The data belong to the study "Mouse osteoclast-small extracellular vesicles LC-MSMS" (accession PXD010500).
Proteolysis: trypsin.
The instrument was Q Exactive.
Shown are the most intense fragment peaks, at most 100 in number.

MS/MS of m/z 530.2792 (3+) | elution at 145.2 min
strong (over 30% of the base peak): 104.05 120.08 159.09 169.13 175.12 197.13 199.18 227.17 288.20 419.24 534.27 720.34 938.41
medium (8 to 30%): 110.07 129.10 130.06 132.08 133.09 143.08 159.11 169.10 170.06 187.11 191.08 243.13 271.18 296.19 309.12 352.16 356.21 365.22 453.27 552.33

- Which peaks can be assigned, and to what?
  y1 +R (175.12) | y2 +L (288.20) | y3 +M (419.24) | y4 +D (534.27) | y5 +W (720.34) | y7 +SM (938.41) | b2 +LL (227.17) | b3 +E (356.21) | b4 +P (453.27) | b5 +V (552.33) | y2-NH3 (271.18) | y5-NH3^2+ (352.16) | a2 (199.18) | VS-CO internal (159.11) | VS-H2O internal (169.10) | PV-CO internal (169.13) | VS internal (187.11) | PV internal (197.13) | LE internal (243.13) | PVV internal (296.19) | immonium M (104.05) | immonium W (159.09)

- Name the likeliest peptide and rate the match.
  * LLEPVVSMWDMLR, confident, 99%

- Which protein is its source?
  Vacuolar protein sorting-associated protein 4B (Vps4b, P46467), residues 404 to 416.